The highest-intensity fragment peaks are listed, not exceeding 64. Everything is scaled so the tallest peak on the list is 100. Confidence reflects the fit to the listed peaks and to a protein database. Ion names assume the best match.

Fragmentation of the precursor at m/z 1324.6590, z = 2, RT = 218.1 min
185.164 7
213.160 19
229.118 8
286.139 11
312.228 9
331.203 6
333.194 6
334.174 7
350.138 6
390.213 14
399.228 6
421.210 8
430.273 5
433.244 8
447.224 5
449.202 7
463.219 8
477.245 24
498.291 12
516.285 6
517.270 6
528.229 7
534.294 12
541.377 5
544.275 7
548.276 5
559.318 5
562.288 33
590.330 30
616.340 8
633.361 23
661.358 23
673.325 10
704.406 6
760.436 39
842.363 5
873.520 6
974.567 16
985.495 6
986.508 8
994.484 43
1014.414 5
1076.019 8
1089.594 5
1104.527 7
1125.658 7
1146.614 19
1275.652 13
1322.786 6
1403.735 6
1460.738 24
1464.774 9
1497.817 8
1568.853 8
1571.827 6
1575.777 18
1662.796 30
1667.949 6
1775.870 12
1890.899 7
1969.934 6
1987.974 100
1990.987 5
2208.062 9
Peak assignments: 333.194 y2 +WK, 390.213 y3 +G, 477.245 y4 +S, 590.330 y5 +L, 760.436 y7 +GI, 873.520 y8 +I, 974.567 y9 +T, 1089.594 y10 +D, 1146.614 y11 +G, 1275.652 y12 +E, 1460.738 y14 +GQ, 1575.777 y15 +D, 1662.796 y16 +S, 1775.870 y17 +L, 1890.899 y18 +D, 1987.974 y19 +P, 994.484 y19^2+, 1076.019 y20^2+ +Y, 2208.062 y21 +G, 1104.527 y21^2+, 213.160 b2 +LV, 312.228 b3 +V, 498.291 b5 +EG, 661.358 b6 +Y, 986.508 b9 +PDL, 1969.934 y19-H2O, 185.164 a2, 633.361 a6, 229.118 int. VE, 286.139 int. VEG, 350.138 int. EGY, 449.202 int. VEGY, 528.229 int. PDLSD
ID: LVVEGYPDLSDGQEGDTIGILSGWK
How sure: 0.99
Not ruled out: none
Mods: none
Formula: C118H182N28O41
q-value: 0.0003
Order not fixed by the main ion series: L1-V2, G12-Q13, G19-I20, W24-K25

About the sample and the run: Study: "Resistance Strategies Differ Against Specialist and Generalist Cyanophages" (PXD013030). Experimental condition: organism: Synechococcus; treatment: cyanophage infection. Proteolysis was carried out with trypsin. Spectra from Q Exactive, fragmentation method HCD.